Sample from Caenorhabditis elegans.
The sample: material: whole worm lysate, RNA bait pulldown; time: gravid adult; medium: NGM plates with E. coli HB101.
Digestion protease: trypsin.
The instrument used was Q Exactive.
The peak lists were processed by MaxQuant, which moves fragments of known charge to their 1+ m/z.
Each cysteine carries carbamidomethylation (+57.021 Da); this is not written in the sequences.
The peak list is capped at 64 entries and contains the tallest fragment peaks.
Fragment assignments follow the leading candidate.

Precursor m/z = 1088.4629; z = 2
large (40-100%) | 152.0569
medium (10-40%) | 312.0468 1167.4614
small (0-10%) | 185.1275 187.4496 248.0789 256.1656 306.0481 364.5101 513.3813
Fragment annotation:
1167.4614 y11
185.1275 b2
256.1656 b3
Potential peptides:
- LAAYGQEFEDDDEEGSSVSK (0.60)